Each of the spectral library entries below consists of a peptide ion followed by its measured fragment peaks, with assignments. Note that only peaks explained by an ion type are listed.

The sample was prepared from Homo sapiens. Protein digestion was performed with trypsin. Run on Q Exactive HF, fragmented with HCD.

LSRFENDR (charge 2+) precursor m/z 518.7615
86.097 564 Imm-L/I
102.056 67 Imm-E
112.088 138 Imm-R-NH3
157.108 45 y1-H2O
158.093 100 y1-NH3
173.129 91 a2
175.120 999 y1
201.124 55 b2
340.197 52 b3-NH3
357.225 88 b3
404.192 137 y3
410.193 74 y6-NH3++
462.222 62 y7++
509.759 331 prec-H2O++
533.232 94 y4
633.336 103 b5
680.301 240 y5
747.379 87 b6
819.378 83 y6-NH3
862.409 444 b7
906.414 211 y7-NH3
Estimated confidence: very strong

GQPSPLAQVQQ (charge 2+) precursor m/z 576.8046
84.045 308 Imm-Q-NH3
86.097 282 Imm-L/I
101.072 254 Imm-Q
129.066 269 y1-H2O
130.050 489 y1-NH3
147.077 999 y1
169.061 570 b2-NH3
186.088 912 b2
257.125 532 y2-H2O
258.108 568 y2-NH3
275.135 370 y2
282.181 269 int. PLA
299.172 110 int. AQV
369.214 205 int. SPLA
374.204 231 y3
395.230 247 int. PSPL
410.242 349 int. PLAQ
466.267 230 int. PSPLA
502.262 122 y4
509.312 285 int. PLAQV
594.326 448 int. PSPLAQ
637.369 133 int. PLAQVQ
783.438 514 y7
967.524 133 y9
Estimated confidence: very strong